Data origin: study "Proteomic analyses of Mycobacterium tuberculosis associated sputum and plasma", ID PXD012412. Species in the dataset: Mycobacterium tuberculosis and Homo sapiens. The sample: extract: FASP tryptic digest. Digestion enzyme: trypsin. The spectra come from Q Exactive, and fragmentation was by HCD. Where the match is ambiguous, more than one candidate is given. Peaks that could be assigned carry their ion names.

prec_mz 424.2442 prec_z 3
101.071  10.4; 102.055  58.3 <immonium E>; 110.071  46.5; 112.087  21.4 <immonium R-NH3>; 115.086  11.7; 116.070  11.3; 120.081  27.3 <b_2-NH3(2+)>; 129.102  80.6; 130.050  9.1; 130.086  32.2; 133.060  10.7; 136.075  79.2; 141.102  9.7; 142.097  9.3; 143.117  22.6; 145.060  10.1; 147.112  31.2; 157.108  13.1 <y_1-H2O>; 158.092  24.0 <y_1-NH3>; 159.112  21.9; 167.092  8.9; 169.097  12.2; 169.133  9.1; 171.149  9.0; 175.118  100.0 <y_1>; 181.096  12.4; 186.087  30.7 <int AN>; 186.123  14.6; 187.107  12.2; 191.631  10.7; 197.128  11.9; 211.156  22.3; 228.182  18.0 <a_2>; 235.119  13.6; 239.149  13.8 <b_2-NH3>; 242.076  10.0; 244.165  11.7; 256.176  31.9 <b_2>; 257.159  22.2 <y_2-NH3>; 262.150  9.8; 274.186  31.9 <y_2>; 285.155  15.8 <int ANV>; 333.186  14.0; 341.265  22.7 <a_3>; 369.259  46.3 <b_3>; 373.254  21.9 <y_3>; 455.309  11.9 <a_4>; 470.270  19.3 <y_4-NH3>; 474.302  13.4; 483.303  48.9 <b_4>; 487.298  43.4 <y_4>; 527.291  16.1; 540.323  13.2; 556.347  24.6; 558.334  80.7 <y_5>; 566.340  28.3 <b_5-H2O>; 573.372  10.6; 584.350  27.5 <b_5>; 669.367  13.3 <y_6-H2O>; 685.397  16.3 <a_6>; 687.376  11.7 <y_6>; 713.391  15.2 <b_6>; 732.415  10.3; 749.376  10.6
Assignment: RVLNTEANVVR
Estimated probability: 0.99
Formula: C53H95N19O17
Mass error: -3.6 ppm
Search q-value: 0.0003
Residues the ladder does not order: R1-V2